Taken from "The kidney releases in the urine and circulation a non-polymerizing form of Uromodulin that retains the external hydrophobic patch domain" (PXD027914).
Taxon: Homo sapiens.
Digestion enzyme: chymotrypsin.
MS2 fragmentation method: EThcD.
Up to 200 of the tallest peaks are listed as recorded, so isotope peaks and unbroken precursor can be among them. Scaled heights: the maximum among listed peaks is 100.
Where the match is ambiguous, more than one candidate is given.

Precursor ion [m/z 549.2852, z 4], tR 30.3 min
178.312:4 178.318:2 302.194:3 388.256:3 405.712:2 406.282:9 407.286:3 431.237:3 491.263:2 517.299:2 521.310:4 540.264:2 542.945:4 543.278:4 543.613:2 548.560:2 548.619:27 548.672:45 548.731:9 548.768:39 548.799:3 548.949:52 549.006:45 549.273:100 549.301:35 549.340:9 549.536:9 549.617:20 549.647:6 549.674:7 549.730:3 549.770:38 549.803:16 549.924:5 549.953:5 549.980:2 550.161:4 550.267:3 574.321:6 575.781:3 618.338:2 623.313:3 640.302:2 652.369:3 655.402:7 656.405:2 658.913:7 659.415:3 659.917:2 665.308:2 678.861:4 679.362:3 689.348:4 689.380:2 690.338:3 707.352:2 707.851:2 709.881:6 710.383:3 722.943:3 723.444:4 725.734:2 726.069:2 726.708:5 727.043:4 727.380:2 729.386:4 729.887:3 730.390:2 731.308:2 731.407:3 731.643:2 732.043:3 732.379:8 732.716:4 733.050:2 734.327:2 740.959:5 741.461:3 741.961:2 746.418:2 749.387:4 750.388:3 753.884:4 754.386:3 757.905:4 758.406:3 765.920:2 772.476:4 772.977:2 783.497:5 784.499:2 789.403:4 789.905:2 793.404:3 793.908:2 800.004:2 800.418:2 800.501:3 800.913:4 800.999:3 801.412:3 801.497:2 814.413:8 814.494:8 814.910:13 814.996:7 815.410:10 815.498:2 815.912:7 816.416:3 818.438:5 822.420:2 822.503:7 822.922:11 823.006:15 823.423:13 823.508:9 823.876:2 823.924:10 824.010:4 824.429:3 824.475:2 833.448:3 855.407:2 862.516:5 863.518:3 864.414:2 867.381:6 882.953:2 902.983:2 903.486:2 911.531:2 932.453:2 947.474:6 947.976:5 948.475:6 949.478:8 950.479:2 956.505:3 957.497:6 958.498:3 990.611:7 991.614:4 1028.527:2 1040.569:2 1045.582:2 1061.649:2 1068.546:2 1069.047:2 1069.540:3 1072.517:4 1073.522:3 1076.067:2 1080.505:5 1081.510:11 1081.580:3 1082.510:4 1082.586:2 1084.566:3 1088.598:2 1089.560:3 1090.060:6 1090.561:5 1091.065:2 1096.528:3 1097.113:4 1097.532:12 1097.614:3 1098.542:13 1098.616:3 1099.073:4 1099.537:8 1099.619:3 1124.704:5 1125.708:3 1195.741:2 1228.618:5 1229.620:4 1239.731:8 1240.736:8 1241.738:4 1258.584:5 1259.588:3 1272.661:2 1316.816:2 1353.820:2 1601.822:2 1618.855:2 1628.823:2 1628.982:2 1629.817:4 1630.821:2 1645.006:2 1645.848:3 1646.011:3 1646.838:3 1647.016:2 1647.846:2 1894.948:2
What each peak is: y11²⁺ = 652.369; y12²⁺ = 709.881; z5 = 618.338; z6 = 689.380; z9 = 1045.582; z13²⁺ = 765.920; z15²⁺ = 882.953; z16²⁺ = 947.474; c2 = 302.194; c3 = 431.237; c5 = 665.308; c6 = 793.404; c9²⁺ = 575.781; c10²⁺ = 640.302; c12²⁺ = 753.884; c13²⁺ = 789.403; c15²⁺ = 902.983; z16+H = 1894.948; p³⁺ = 732.043; y12²⁺+i = 710.383; c12²⁺+i = 754.386; c13²⁺+i = 789.905; c15²⁺+i = 903.486; z16²⁺+i = 947.976; z16²⁺+2i = 948.475
Proposed sequence: RQEM[+15.9949]SKDLEEVKAKVQPY
Probability: 99%
Theoretical neutral mass: 2193.1100 Da; Precursor mass error: +0.8 ppm; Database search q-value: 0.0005; Protein match: Apolipoprotein A-I (APOA1, P02647); Position in protein: 107-124; Order not fixed by the main ion series: R1-Q2, M4-S5, L8-E9, V11-K12, K14-V15, Q16-Y18